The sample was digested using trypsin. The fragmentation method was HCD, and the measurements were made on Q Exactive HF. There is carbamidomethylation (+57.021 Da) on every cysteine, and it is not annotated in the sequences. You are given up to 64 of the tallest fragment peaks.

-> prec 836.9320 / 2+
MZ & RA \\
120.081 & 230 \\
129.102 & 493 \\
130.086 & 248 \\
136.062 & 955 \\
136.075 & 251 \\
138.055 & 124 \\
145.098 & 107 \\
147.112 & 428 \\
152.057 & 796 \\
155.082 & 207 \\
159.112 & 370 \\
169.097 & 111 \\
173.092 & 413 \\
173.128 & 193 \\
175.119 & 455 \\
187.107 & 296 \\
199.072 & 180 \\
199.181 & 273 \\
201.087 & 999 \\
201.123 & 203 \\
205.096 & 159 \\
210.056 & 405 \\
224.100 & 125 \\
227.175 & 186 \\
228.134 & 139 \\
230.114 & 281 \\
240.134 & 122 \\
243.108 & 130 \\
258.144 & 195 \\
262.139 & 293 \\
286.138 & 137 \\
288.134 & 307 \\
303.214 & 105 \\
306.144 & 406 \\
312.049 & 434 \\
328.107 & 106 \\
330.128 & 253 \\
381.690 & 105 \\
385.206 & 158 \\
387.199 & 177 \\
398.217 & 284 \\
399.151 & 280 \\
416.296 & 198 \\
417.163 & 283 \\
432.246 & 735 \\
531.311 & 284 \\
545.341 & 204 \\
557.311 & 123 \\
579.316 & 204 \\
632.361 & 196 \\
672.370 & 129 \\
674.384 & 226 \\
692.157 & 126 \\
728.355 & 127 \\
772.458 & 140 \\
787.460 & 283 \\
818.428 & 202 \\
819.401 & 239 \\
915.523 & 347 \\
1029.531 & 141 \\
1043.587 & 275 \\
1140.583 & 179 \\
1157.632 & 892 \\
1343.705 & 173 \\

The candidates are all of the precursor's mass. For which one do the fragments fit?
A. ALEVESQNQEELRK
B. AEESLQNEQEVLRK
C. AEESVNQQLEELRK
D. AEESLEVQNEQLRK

C, AEESVNQQLEELRK.

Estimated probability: 99%
Fragment ions:
  129.102 y1-H2O
  130.086 y1-NH3
  147.112 y1
  173.092 a2
  201.087 b2
  303.214 y2
  330.128 b3
  399.151 b4-H2O
  416.296 y3
  417.163 b4
  545.341 y4
  579.316 y9²⁺
  672.370 y11²⁺
  674.384 y5
  787.460 y6
  915.523 y7
  1043.587 y8
  1140.583 y9-NH3
  1157.632 y9
  1343.705 y11